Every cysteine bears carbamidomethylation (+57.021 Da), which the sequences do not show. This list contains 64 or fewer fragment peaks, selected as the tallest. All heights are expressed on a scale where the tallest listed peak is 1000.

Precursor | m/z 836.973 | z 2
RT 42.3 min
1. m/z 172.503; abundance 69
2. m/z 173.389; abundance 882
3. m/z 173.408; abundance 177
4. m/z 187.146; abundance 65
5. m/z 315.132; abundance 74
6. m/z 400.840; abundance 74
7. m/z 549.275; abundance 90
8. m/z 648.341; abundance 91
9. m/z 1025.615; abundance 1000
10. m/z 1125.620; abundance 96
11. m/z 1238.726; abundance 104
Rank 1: VTSFGGVPTVAQQILR (possible)
Annotated peaks: y(9) at 1025.62, y(12) at 1238.73, b(7) at 648.34, b(6) at 549.28

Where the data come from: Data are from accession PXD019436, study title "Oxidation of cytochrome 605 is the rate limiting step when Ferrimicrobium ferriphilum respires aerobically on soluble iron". The sample was sourced from Ferrimicrobium acidiphilum DSM 19497. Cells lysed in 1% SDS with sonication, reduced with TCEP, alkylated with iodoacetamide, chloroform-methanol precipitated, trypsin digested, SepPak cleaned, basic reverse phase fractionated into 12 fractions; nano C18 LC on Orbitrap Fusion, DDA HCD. Experimental condition: run type: fraction series; strain: DSM 19497; material: cells; fraction: basic reverse phase fraction 02. Peptides were produced with trypsin as the protease. Fragmentation by HCD; spectra measured on Orbitrap Fusion.